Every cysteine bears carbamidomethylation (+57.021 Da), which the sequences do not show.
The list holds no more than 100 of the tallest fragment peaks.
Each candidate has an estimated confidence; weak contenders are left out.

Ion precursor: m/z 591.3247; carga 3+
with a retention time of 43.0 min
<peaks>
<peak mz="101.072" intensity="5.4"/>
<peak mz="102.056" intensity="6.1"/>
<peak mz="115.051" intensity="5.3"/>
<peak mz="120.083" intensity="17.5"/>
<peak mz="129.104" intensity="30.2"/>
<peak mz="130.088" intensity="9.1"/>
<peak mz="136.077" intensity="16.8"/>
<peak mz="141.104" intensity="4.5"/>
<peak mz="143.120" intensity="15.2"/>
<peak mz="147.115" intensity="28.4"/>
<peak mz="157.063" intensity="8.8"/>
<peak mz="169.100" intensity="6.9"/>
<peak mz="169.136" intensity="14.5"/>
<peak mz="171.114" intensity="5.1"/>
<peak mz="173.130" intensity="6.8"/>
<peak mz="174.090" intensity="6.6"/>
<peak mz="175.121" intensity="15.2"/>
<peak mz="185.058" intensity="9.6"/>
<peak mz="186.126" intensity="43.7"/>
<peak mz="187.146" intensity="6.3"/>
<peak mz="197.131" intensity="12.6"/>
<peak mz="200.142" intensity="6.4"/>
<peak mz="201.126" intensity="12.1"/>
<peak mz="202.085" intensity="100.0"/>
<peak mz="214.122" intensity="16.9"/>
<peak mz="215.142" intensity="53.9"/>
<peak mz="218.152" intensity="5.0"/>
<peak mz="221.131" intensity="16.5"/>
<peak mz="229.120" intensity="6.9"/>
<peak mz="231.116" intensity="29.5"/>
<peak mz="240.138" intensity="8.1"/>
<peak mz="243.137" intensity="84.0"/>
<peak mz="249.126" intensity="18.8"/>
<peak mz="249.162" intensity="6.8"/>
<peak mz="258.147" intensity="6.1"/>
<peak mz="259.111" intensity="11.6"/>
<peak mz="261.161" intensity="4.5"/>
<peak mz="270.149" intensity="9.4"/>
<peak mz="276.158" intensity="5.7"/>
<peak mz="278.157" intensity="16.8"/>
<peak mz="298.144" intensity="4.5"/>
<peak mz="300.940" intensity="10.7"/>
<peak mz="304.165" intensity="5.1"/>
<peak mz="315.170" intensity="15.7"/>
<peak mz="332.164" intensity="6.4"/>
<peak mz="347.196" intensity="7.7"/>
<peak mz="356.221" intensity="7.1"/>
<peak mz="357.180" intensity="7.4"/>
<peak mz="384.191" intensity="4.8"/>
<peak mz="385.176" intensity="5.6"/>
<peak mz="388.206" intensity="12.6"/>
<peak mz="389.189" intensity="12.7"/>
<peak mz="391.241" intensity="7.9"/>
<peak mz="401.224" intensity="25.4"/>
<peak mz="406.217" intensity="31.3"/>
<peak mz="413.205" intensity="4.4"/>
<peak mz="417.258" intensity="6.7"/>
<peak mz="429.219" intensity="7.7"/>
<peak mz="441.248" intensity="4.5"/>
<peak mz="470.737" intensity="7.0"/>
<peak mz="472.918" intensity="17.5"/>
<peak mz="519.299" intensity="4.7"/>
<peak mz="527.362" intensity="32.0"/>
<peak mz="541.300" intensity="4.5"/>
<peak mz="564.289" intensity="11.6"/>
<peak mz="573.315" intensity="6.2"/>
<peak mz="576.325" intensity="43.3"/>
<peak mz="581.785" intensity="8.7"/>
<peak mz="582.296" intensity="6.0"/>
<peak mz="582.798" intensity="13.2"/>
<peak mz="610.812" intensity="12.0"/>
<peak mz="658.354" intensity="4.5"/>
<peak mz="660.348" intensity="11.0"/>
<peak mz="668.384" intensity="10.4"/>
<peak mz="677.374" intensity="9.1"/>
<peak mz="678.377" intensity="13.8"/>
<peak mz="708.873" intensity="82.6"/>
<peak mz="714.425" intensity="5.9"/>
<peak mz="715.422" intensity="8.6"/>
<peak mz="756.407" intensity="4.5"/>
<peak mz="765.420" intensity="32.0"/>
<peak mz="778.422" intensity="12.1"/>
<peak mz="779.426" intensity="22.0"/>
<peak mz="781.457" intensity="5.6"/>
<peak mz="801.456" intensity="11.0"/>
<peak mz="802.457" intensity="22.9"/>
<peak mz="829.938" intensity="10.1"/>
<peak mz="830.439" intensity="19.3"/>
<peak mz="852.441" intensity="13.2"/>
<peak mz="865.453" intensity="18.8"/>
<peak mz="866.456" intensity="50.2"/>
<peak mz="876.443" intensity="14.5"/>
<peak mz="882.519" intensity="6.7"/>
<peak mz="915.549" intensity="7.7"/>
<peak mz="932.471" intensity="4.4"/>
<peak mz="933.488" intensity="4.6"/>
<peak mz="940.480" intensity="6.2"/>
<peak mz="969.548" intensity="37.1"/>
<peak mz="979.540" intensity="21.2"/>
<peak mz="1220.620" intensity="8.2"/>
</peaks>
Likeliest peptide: IELPVTDKGEETIAEK
Assignment confidence: high, 99%
Elemental formula: C77H130N18O29 | Backbone bonds with an ion: 9 of 15 | Source protein: DUF5068 domain-containing protein (RAK27_09095, A0AAW9K5Z0) | Residues: 244-259 | Organism: Carnobacterium maltaromaticum
Ion assignments:
imm(E) 102.06
y1-H2O 129.10
y1-NH3 130.09
y1 147.12
a2 215.14
b2 243.14
y2-H2O 258.15
y2 276.16
y3 347.20
b3 356.22
internal PVTD 413.21
y13 3+ 472.92
y11 2+ 610.81
y12 2+ 660.35
y13 2+ 708.87
y14-H2O 2+ 756.41
y14 2+ 765.42
y15 2+ 829.94
y15 2+ isotope 830.44
y8 876.44
y11 1220.62
Likely interfering peptide: SNLSTLM(ox)LER (2+, m/z 590.32): y1 175.12, b2 202.09, y2 304.17, b3 315.17, y4 564.29, y5 677.37, y6 778.42, y7 865.45

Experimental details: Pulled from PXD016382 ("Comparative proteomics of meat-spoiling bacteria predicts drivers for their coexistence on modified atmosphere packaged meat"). Experimental condition: material: bacterial cells; medium: meat simulation medium; time: exponential growth phase. The peptides come from proteins digested with trypsin. The instrument was Q Exactive HF-X, and the fragmentation method was HCD.